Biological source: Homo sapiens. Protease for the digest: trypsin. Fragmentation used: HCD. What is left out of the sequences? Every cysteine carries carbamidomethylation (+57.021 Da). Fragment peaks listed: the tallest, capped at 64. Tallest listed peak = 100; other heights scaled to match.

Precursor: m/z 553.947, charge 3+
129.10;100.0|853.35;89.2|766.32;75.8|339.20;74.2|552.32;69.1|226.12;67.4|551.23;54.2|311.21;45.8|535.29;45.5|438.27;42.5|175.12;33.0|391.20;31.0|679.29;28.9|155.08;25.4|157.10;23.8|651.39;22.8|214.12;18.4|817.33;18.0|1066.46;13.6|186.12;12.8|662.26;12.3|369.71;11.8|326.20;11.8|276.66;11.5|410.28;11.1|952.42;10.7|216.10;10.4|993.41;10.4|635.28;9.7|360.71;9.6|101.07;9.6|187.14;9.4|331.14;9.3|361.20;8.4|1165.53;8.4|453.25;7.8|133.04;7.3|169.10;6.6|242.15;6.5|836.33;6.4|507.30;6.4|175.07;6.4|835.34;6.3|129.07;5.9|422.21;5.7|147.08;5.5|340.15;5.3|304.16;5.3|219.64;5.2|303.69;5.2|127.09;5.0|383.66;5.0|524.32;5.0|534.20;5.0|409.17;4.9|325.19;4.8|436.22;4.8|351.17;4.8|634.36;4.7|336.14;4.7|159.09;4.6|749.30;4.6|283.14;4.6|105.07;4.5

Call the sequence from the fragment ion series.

The precursor ion at m/z 553.947 carries charge 3+, so its neutral mass is 1658.819 Da.

y ladder from the C-terminus, baseline water + proton = 19.018:
y1 175.12: +156.10 = R
y2 304.16: +129.04 = a mass that would fit E
y3 391.20: +87.04 = S
y4 551.23: +160.03 = C(+57.02)
y5 679.29: +128.06 = Q
y6 766.32: +87.03 = S
y7 853.35: +87.03 = S
y8 952.42: +99.07 = V
y9 1066.46: +114.04 = N
y10 1165.53: +99.07 = V
Intact peptide (MH+) less the final y ion: 494.30 = an open gap

Together the steps give [494.30 Da]VNVSSQCS[129.04 Da]R, with each open stretch written as its mass.

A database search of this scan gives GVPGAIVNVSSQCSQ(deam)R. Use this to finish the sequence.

GVPGAI weighs 494.285, for the gap of 494.30.
Q(deam) weighs 129.043, for the gap of 129.04.
Its calculated mass is 1658.805 Da, and the precursor gives 1658.819.

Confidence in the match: 98%
Fragment ions:
101.07 imm Q
127.09 int PG-CO
129.07 int GA
129.10 a2
133.04 imm C(cam)
147.08 int SS-CO
155.08 int PG
157.10 b2
175.07 int SS
175.12 y1
186.12 int VN-CO
214.12 int VN
216.10 int SQ
226.12 int PGA
242.15 int GAI
304.16 y2
325.19 int VPGA
331.14 y5-H2O²⁺
339.20 int PGAI
340.15 y5²⁺
383.66 y6²⁺
391.20 y3
438.27 int PGAIV
534.20 y4-NH3
551.23 y4
552.32 int PGAIVN
662.26 y5-NH3
679.29 y5
749.30 y6-NH3
766.32 y6
835.34 y7-H2O
853.35 y7
952.42 y8
1066.46 y9
1165.53 y10